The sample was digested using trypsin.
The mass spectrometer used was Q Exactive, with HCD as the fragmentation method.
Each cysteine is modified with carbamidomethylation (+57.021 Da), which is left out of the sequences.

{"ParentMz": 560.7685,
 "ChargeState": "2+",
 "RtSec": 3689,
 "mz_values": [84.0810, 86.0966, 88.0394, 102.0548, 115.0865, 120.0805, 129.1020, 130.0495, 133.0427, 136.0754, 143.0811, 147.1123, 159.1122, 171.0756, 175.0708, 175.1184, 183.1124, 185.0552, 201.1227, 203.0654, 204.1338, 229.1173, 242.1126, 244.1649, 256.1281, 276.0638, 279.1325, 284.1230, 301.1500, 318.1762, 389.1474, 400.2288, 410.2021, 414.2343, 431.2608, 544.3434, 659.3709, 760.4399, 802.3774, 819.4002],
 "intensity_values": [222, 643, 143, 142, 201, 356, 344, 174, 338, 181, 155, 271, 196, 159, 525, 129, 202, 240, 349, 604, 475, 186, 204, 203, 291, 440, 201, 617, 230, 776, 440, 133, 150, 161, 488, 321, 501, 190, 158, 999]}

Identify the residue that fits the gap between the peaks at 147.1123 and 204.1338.
A difference of 57.0215 is observed; it matches glycine (G), residue mass 57.0215.

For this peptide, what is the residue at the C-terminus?
Lysine [K].

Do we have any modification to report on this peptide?
No, nothing to report.

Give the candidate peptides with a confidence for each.
DSVCDILNGK (confidence 0.99)

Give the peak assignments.
y7+ at 819.4002; y3+ at 318.1762; imm. L/I at 86.0966; b3-H2O+ at 284.1230; b2+ at 203.0654; a2+ at 175.0708; y6+ at 659.3709; y4+ at 431.2608; y2+ at 204.1338; internal CD at 276.0638; internal CDI at 389.1474; internal DI-CO at 201.1227; y1-H2O+ at 129.1020; imm. C(cam) at 133.0427; y5+ at 544.3434; y1+ at 147.1123; b2-H2O+ at 185.0552; y3-NH3+ at 301.1500; imm. K-NH3 at 84.0810; internal DI at 229.1173; y4-NH3+ at 414.2343; y7-NH3+ at 802.3774; y7++ at 410.2021; a1+ at 88.0394

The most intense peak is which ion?
The ion y7+ gives the peak at m/z 819.4002; it corresponds to the last 7 residues (CDILNGK), charge 1+.

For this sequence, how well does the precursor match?
Theoretical m/z 560.7688; mass error -0.5 ppm.